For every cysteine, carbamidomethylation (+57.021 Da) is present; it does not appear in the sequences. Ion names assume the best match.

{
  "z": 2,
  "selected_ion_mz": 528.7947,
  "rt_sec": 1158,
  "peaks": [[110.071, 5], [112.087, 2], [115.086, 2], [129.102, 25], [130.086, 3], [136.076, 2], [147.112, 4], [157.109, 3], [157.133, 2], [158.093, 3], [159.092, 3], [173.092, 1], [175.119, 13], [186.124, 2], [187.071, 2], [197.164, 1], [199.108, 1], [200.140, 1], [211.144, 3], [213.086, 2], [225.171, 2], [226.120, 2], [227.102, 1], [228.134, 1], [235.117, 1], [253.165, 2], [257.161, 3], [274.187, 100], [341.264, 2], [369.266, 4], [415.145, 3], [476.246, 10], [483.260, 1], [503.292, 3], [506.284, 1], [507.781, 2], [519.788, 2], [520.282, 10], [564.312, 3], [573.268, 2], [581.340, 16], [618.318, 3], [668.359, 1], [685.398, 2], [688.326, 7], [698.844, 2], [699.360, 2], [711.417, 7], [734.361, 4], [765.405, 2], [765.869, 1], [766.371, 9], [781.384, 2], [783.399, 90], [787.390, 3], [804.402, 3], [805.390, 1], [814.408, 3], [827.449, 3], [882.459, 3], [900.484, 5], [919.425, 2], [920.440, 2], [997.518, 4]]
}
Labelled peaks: [(175.119, "y1"), (274.187, "y2"), (476.246, "y4"), (688.326, "y6"), (787.390, "y7"), (900.484, "y8"), (581.340, "b5"), (783.399, "b7"), (157.109, "y1-H2O"), (158.093, "y1-NH3"), (257.161, "y2-NH3"), (573.268, "y5-H2O"), (253.165, "b2-NH3"), (564.312, "b5-NH3"), (766.371, "b7-NH3"), (341.264, "a3"), (519.788, "precursor-H2O++"), (520.282, "precursor-NH3++"), (213.086, "PD internal"), (415.145, "PDSD internal"), (112.087, "Imm-R-NH3")]
Best candidate: RLVPDSDVR
Reliability: 0.99
Mods: none
Precursor error: +2.4 ppm
Matched intensity: 70%
Bond coverage: 6 of 8
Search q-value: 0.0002
Measured neutral mass: 1055.575 Da
Residues whose order the peaks leave open: P4-D5, S6-D7

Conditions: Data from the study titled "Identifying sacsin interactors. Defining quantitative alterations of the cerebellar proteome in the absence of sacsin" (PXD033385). The study covers Homo sapiens and Mus musculus. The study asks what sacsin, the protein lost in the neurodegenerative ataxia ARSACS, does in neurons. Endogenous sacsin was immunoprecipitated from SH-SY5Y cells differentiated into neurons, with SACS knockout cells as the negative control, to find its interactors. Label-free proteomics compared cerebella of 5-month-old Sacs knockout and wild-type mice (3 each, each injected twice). Recorded for this sample: strain: C57BL/6; material: cerebellum; genotype: Sacs knockout; extract: whole tissue lysate (8 M urea); method: Orbitrap Exploris 480. Peptides were produced with trypsin as the protease. Tandem mass spectra were obtained by HCD.